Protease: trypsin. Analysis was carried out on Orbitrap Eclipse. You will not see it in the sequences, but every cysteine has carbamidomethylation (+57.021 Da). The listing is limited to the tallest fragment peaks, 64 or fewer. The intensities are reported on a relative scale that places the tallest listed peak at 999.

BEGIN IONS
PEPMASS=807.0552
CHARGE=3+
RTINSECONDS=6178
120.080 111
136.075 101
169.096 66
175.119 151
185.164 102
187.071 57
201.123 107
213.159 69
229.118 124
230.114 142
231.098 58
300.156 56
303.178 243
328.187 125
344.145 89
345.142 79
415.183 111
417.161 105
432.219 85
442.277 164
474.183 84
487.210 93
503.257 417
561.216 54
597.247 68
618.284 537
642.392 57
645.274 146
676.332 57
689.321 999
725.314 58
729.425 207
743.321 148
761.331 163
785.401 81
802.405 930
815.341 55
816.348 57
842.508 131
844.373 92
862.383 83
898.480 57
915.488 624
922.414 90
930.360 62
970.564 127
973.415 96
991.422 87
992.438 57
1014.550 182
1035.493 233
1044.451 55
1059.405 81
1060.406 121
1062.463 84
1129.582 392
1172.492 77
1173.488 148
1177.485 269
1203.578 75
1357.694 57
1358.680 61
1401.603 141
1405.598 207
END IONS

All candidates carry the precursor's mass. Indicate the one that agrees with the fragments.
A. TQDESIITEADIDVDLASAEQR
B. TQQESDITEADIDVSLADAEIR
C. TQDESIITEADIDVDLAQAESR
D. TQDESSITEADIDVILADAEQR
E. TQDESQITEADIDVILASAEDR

Best fit: D
Matched b and y ions per candidate: 8 for A, 3 for B, 5 for C, 21 for D and 5 for E.

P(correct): 0.99
Peak annotations: 175.12 = y1, 303.18 = y2, 432.22 = y3, 503.26 = y4, 618.28 = y5, 689.32 = y6, 802.41 = y7, 915.49 = y8, 1014.55 = y9, 1129.58 = y10, 1357.69 = y12, 230.11 = b2, 345.14 = b3, 474.18 = b4, 561.22 = b5, 761.33 = b7, 862.38 = b8, 991.42 = b9, 1062.46 = b10, 1177.49 = b11, 1405.60 = b13, 743.32 = b7-18, 844.37 = b8-18, 973.42 = b9-18, 1044.45 = b10-18, 185.16 = internal VI-28, 187.07 = internal AD, 201.12 = internal SI, 213.16 = internal VI, 229.12 = internal DI, 231.10 = internal TE, 300.16 = internal ADI, 328.19 = internal IDV, 344.15 = internal DID, 415.18 = internal ADID, 417.16 = internal TEAD